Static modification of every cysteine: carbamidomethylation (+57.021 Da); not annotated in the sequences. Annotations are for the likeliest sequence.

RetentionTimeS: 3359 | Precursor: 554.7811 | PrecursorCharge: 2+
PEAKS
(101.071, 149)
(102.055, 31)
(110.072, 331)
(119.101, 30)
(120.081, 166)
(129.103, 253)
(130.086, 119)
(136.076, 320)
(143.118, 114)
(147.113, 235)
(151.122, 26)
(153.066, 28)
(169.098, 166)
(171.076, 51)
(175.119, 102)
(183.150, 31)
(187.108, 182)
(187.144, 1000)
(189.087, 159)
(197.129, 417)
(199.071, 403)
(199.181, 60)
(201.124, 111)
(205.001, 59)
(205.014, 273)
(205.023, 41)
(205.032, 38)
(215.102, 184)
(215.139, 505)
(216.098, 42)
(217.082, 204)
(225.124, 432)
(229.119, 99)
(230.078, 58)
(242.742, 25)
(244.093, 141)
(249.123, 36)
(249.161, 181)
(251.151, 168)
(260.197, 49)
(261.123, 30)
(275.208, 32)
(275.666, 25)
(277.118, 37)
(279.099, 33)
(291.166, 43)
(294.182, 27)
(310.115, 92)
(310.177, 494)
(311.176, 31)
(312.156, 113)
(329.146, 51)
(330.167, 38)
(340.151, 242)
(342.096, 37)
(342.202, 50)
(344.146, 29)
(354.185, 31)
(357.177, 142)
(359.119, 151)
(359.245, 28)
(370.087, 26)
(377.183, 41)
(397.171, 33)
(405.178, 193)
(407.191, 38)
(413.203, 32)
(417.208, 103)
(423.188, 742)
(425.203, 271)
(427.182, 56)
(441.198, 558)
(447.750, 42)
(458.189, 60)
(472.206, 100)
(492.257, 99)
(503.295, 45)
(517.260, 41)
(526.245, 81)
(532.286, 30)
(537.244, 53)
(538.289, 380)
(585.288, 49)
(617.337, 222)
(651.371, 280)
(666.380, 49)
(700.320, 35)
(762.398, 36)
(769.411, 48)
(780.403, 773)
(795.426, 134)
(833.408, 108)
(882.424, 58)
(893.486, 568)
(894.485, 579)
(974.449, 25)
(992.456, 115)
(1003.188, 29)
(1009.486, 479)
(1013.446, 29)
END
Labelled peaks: no assignments
Best match: none found

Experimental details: Origin (species): Homo sapiens. The sample: material: saliva; clinical group: healthy. The digestion used trypsin. For these spectra the fragmentation method was HCD.